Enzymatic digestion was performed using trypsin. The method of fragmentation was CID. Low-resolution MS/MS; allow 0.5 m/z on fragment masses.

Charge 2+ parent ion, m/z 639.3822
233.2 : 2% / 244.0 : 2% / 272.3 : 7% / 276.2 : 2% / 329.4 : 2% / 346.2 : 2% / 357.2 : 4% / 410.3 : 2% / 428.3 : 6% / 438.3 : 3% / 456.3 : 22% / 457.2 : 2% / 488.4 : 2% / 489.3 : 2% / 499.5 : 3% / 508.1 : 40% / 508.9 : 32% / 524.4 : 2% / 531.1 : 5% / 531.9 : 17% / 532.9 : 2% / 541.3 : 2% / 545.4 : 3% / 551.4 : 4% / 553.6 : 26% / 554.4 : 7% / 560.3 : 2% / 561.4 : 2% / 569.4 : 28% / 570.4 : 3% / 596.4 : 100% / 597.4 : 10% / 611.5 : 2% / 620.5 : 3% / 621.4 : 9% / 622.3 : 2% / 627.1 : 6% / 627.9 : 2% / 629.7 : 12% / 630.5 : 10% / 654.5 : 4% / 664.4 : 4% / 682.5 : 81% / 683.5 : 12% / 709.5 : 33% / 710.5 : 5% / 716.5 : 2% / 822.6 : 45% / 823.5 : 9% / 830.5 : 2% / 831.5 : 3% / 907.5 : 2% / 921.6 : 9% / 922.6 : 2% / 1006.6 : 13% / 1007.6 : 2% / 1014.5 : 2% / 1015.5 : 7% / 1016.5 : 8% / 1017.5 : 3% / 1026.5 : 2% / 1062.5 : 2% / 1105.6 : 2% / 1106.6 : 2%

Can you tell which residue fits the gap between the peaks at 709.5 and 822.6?
Gap 113.1: leucine or isoleucine (L/I), residue mass 113.1.

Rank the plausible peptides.
* GADLVLIPAGVPR - 99%

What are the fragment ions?
  272.3 y2
  329.4 a4
  357.2 b4
  410.3 y4-18
  438.3 b5-18
  456.3 b5
  457.2 b5 13C
  499.5 y5
  551.4 b6-18
  569.4 b6
  570.4 b6 13C
  596.4 y6
  597.4 y6 13C
  654.5 a7
  664.4 b7-18
  682.5 b7
  683.5 b7 13C
  709.5 y7
  710.5 y7 13C
  822.6 y8
  823.5 y8 13C
  907.5 b10
  921.6 y9
  922.6 y9 13C
  1006.6 b11
  1007.6 b11 13C

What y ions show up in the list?
y2, y5, y6, y7, y8 and y9.

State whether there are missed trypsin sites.
None were missed.